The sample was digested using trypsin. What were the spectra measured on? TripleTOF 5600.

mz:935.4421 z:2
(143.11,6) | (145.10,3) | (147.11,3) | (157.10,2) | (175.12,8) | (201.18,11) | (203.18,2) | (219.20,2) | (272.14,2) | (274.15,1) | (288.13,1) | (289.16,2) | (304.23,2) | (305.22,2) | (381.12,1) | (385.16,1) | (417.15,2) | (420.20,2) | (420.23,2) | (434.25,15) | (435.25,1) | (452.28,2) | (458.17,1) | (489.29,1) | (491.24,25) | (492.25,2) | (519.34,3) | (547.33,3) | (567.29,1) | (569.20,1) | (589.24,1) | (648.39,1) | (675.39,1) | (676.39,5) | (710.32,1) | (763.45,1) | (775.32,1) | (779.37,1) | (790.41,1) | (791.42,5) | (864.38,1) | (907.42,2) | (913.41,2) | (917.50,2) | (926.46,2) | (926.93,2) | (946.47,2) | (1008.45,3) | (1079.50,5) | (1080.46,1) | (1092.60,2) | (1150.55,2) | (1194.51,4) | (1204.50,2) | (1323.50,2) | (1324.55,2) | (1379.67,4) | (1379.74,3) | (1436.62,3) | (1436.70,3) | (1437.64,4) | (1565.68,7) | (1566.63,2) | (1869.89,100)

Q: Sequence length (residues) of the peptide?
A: 14 residues in total.

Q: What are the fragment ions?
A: 175.12 [y1 +R] | 289.16 [y2 +N] | 420.20 [y3 +M] | 491.24 [y4 +A] | 907.42 [y8] | 1008.45 [y9 +T] | 1079.50 [y10 +A] | 1194.51 [y11 +D] | 1436.62 [y13 +LE] | 434.25 [b1 +[+304.2054]-E] | 547.33 [b2 +L] | 676.39 [b3 +E] | 791.42 [b4 +D] | 1379.67 [b10] | 272.14 [y2-NH3] | 589.24 [y5-NH3] | 710.32 [y13-NH3^2] | 519.34 [a2] | 648.39 [a3] | 926.46 [parent-H2O^2] | 926.93 [parent-NH3^2] | 1869.89 [parent] | 305.22 [cleaved tag]

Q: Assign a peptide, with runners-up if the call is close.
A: [+304.2054]-ELEDATETADAMNR [0.99]